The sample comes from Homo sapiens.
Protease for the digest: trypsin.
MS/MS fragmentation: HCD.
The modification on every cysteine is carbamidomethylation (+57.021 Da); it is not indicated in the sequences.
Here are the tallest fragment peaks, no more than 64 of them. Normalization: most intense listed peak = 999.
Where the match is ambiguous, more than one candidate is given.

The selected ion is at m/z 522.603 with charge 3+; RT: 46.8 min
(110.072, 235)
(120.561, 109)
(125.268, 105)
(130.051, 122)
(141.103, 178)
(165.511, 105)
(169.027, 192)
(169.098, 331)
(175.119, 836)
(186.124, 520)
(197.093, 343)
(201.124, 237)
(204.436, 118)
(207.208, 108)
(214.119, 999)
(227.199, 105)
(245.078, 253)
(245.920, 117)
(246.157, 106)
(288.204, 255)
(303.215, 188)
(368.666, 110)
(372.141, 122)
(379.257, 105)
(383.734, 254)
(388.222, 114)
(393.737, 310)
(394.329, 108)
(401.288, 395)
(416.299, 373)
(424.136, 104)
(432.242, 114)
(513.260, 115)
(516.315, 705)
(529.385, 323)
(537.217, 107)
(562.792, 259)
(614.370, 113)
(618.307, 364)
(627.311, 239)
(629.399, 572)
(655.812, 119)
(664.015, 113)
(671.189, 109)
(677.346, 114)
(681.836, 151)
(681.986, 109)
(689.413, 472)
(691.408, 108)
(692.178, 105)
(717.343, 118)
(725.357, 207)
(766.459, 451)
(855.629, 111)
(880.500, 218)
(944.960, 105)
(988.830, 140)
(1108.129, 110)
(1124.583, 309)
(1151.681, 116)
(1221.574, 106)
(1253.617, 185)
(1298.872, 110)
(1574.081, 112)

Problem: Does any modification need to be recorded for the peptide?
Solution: Yes. What should be reported: deamidation on N10.

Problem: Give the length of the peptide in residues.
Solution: It contains 13 residues.

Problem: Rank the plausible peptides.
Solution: VNVEDENHIN(deam)IIR (99%)

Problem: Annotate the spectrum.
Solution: 175.119 y1, 288.204 y2, 401.288 y3, 516.315 y4, 629.399 y5, 766.459 y6, 383.734 y6++, 880.500 y7, 562.792 y9++, 1253.617 y10, 627.311 y10++, 214.119 b2, 432.242 y7-NH3++, 618.307 y10-H2O++, 725.357 y12-NH3++, 197.093 b2-NH3, 186.124 a2, 245.078 int. ED, 110.072 immonium H

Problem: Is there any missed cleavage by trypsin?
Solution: The peptide contains none.

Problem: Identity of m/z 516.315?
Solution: The signal at m/z 516.315 is annotated y4: the last 4 residues (NIIR), charge 1+.